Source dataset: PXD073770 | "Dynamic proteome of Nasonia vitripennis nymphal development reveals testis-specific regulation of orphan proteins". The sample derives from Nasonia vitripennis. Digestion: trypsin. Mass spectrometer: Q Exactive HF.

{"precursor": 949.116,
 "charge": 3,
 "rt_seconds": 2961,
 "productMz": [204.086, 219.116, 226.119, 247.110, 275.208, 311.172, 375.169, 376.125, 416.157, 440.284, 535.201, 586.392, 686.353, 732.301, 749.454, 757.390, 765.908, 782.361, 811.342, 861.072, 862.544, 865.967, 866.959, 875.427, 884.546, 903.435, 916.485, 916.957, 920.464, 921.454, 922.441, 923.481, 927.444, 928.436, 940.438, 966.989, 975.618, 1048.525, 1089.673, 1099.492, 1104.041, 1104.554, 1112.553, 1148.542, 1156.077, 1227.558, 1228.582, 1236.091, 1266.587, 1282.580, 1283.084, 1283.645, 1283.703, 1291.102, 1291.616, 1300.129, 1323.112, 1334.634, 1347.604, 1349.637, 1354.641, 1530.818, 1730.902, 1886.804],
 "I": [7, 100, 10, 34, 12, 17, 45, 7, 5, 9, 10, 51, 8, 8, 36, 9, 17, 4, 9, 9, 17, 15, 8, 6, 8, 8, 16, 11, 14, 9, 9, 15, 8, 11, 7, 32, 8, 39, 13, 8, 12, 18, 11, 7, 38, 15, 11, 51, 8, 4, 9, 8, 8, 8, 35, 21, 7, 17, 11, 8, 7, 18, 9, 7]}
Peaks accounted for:
275.21 → y2
586.39 → y5
749.45 → y6
862.54 → y7
975.62 → y8
1089.67 → y9
1530.82 → y13
765.91 → y13^2+
1730.90 → y15
865.97 → y15^2+
923.48 → y16^2+
966.99 → y17^2+
1048.53 → y18^2+
1112.55 → y19^2+
1156.08 → y20^2+
1236.09 → y21^2+
1300.13 → y22^2+
1349.64 → y23^2+
247.11 → b2
375.17 → b3
535.20 → b4
757.39 → y13-17^2+
1104.04 → y19-17^2+
1227.56 → y21-17^2+
1291.10 → y22-18^2+
1291.62 → y22-17^2+
311.17 → b3-64
219.12 → a2
440.28 → int PTLK
Rank 1: M(+15.99)VQC(+57.02)SQYSDSISC(+57.02)GHNIIYPTLKK
Conf.: firm, 99%
Modifications: oxidation on M1, carbamidomethylation on C4 and carbamidomethylation on C13
Theoretical neutral mass: 2844.3245 Da
Explained intensity: 69%
Backbone bonds with an ion: 16 of 23
Protein: Uncharacterized protein (A0A7M7Q3P4)
Protein's organism: Nasonia vitripennis
Residues the ladder does not order: S10-I11, S12-H15, P20-L22